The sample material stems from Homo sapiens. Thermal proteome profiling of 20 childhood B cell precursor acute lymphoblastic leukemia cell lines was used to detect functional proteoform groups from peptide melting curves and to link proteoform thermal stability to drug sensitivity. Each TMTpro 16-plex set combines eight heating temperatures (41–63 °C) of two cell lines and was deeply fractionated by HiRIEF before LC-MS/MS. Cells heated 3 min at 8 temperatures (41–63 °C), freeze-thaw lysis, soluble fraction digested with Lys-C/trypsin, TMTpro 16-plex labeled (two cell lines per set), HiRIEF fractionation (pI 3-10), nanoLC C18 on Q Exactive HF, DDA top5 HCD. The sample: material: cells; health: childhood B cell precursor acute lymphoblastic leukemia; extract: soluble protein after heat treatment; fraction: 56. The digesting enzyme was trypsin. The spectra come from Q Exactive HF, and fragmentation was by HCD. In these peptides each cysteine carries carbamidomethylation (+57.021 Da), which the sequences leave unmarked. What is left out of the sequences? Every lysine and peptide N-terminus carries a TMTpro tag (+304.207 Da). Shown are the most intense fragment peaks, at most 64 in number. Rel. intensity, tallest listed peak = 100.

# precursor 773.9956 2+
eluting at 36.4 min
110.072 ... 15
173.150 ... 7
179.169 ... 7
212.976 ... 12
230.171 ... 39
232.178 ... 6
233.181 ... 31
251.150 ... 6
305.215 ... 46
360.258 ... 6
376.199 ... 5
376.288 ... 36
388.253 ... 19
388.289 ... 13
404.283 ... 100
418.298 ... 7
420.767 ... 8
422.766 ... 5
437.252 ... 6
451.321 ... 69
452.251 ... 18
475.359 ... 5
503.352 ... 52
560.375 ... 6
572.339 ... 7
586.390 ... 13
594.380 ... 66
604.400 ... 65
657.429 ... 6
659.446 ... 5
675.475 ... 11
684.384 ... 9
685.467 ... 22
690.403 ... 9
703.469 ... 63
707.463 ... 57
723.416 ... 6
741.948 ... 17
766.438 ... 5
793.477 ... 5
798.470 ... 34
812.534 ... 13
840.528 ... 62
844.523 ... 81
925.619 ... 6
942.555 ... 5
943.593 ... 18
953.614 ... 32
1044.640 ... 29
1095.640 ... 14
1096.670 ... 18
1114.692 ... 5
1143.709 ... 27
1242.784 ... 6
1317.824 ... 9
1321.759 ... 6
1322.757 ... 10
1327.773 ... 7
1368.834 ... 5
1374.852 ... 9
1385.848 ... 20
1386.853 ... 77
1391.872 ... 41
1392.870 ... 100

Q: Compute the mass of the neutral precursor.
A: That works out to 1545.977 Da: (m/z − 1.00728) × 2.

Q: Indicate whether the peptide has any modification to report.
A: Yes, modified as follows: methylation on E7.

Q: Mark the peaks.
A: 451.321 y1 +K | 594.380 y2 +E[Methyl] | 707.463 y3 +L | 844.523 y4 +H | 422.766 y4^2+ | 943.593 y5 +V | 1044.640 y6 +T | 1143.709 y7 +V | 404.283 b1 +V | 503.352 b2 +V | 604.400 b3 +T | 703.469 b4 +V | 840.528 b5 +H | 420.767 b5^2+ | 953.614 b6 +L | 1096.670 b7 +E[Methyl] | 586.390 b3-H2O | 376.288 a1 | 475.359 a2 | 675.475 a4 | 812.534 a5 | 925.619 a6 | 251.150 int. HL | 437.252 int. VTVH | 110.072 immonium H | 305.215 tag ion

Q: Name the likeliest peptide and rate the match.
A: VVTVHLE[Methyl]K - strong

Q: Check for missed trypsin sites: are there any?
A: None were missed.

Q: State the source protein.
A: Nuclear migration protein nudC (NUDC, Q9Y266), residues 240 to 247.

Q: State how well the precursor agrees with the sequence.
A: Theoretical m/z 773.9943; mass error +1.7 ppm.